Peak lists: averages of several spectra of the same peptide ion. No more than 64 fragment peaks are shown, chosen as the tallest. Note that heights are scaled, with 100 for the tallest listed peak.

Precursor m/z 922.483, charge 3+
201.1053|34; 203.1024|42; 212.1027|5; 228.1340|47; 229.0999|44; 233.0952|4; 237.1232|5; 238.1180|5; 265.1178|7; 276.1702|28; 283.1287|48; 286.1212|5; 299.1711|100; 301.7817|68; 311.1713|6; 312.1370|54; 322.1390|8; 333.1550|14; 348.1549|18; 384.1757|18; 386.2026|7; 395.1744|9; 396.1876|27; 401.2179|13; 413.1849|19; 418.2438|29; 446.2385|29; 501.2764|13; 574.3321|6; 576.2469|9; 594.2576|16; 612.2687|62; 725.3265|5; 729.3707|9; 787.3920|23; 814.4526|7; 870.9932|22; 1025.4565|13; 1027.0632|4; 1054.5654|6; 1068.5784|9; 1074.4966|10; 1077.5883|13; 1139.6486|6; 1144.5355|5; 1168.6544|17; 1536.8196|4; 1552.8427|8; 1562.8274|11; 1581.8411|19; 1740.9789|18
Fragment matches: 201.1053 [int(PM-CO)]; 203.1024 [int(TT)]; 228.1340 [b2]; 229.0999 [int(PM)]; 233.0952 [int(MT)]; 265.1178 [y2-H2O]; 276.1702 [int(FK)]; 283.1287 [y2]; 299.1711 [b3]; 333.1550 [int(NAF)]; 384.1757 [y3]; 418.2438 [a4]; 446.2385 [b4]; 574.3321 [b5]; 594.2576 [y5-H2O]; 612.2687 [y5]; 814.4526 [b15++]; 870.9932 [b16++]; 1025.4565 [y10]; 1027.0632 [b20++]; 1068.5784 [b21-H2O++]; 1077.5883 [b21++]; 1740.9789 [b16]
Best candidate: INAFKPTADRPFVLGLPTGGTPMTTY
How sure: probable
PTMs: none
Calculated monoisotopic mass: 2764.4258 Da
Bonds covered: 10 of 25
Protein match: Glucosamine-6-phosphate deaminase (nagB, P0A759)

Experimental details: Origin (species): Escherichia coli. MS/MS fragmentation: HCD.